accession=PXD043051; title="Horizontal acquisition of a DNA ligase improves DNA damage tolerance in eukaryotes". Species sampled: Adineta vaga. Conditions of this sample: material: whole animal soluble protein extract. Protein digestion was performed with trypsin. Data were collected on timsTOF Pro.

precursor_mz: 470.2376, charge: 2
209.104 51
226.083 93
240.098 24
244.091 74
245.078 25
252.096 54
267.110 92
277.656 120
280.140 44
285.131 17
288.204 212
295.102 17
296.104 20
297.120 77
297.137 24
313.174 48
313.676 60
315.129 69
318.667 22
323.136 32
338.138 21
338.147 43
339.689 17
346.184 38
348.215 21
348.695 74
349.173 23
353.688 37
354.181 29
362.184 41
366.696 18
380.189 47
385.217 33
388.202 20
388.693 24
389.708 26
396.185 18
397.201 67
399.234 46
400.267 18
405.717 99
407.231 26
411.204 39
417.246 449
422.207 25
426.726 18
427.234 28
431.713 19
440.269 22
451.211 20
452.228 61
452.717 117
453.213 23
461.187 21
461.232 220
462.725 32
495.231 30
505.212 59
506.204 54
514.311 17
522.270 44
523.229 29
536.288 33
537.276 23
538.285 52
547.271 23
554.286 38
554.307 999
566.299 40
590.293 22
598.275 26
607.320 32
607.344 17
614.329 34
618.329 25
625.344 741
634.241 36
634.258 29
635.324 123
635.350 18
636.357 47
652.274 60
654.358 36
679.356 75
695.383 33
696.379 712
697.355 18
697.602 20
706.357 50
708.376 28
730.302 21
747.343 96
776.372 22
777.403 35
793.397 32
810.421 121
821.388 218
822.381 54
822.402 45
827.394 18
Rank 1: ENAAHEIR
Confidence: 0.99
Molecular formula: C38H62N14O14 | Precursor error: +3.9 ppm | Share of listed intensity explained: 68% | Backbone bonds with an ion: 6 of 7 | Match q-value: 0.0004 | Residues whose order the peaks leave open: I7-R8
Ions assigned:
ion	m/z
y2	288.204
y3	417.246
y4	554.307
y4^2	277.656
y5	625.344
y5^2	313.174
y6	696.379
y6^2	348.695
y7	810.421
y7^2	405.717
b2	244.091
b3	315.129
b5	523.229
b6	652.274
y3-H2O	399.234
y4-H2O	536.288
y4-NH3	537.276
y6-NH3	679.356
y6-H2O^2	339.689
y7-NH3	793.397
y7-NH3^2	397.201
b2-H2O	226.083
b3-H2O	297.120
b5-H2O	505.212
b5-NH3	506.204
b6-H2O	634.258
b7-H2O	747.343
a5	495.231
precursor-H2O^2	461.232
int AH	209.104
int HE	267.110
int AAH	280.140
int AHE	338.147